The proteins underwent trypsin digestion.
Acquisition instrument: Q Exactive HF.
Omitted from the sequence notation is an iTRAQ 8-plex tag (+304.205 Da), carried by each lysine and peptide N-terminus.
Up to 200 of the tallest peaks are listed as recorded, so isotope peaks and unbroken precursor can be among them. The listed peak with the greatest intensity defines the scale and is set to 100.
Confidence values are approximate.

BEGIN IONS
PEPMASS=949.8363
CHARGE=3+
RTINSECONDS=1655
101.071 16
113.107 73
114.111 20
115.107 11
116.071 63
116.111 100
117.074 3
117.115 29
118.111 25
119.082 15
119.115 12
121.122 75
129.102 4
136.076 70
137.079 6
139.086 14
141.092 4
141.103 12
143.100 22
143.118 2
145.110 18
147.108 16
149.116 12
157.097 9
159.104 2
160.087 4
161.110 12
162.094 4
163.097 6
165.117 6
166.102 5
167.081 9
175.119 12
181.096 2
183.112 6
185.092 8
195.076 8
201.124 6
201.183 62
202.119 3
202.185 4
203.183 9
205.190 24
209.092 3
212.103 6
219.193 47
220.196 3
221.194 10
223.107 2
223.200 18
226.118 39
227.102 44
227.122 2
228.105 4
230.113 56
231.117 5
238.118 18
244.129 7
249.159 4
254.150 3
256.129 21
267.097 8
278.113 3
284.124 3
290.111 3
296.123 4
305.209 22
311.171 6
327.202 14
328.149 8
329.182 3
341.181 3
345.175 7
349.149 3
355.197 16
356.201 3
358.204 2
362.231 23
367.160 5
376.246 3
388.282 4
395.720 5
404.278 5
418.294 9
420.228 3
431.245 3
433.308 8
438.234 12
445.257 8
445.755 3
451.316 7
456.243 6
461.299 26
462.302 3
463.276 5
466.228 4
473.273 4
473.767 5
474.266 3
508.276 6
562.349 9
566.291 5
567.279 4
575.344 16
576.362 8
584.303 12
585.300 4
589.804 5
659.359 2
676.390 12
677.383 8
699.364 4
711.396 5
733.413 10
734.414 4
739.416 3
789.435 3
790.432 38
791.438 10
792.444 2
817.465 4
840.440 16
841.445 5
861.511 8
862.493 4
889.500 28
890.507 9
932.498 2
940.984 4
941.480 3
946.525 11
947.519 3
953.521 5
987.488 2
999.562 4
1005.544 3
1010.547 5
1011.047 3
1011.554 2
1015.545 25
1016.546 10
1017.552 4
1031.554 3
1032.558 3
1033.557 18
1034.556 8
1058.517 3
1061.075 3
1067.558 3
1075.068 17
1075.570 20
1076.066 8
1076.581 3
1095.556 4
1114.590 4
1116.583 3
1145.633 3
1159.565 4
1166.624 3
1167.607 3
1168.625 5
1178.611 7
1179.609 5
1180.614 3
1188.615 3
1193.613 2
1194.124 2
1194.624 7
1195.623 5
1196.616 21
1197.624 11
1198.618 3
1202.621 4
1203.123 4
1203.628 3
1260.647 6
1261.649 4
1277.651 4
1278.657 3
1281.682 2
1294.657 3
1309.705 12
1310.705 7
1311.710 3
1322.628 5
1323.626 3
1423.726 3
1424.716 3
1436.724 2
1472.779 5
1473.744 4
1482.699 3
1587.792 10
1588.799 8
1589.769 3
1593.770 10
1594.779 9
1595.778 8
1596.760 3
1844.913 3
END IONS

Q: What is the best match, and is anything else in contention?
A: GVNTGGVGSYIYDKEPSAVTQP (confidence 99%)

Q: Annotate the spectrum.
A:
116.111 tag reporter
121.122 tag reporter
113.107 tag reporter
136.076 immonium Y
227.102 y2-NH3
226.118 y2-H2O
790.432 b6
117.115 tag reporter
889.500 b7
461.299 b2
118.111 tag reporter
1015.545 b9-H2O
362.231 b1
305.209 intact tag
256.129 internal PSA
1196.616 b10
114.111 tag reporter
1075.570 b15²⁺ M+1
238.118 internal PSA-H2O
1033.557 b9
1075.068 b15²⁺
355.197 internal PSAV
575.344 b3
840.440 internal YDKE
101.071 immonium Q
119.115 tag reporter
1309.705 b11
676.390 b4
584.303 y6-H2O
1197.624 b10 M+1
946.525 b8
115.107 tag reporter
1587.792 b13
1016.546 b9-H2O M+1
791.438 b6 M+1
733.413 b5
890.507 b7 M+1
1076.066 b15²⁺ M+2
433.308 a2
1034.556 b9 M+1
328.149 y3-NH3
861.511 a7
1588.799 b13 M+1
1310.705 b11 M+1
345.175 y3
1178.611 b10-H2O
244.129 y2
456.243 internal PSAVT
137.079 immonium Y M+1
311.171 internal VTQ-H2O
1168.625 a10
841.445 internal YDKE M+1
1010.547 b14²⁺
1179.609 b10-H2O M+1
1472.779 b12
711.396 internal YDK
1203.123 b18²⁺ M+1
699.364 y7
1017.552 b9-H2O M+2
1202.621 b18²⁺
228.105 y2-NH3 M+1
734.414 b5 M+1
1114.590 b16-H2O²⁺
329.182 internal VTQ
356.201 internal PSAV M+1
1011.047 b14²⁺ M+1
1203.628 b18²⁺ M+2
1180.614 b10-H2O M+2
1311.710 b11 M+2
462.302 b2 M+1
1198.618 b10 M+2
1193.613 b18-H2O²⁺
792.444 b6 M+2
1011.554 b14²⁺ M+2
227.122 y2-H2O M+1
659.359 b4-NH3
1194.124 b18-H2O²⁺ M+1

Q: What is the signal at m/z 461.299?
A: What appears at m/z 461.299 is b2, namely the first 2 residues (GV), charge 1+.

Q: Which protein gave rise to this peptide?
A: Cysteine-rich protein 2 (A0A3Q1G2C0), residues 237 to 258.

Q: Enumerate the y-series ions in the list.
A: y2, y3 and y7.

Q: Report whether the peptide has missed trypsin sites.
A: It contains 1, located after K14.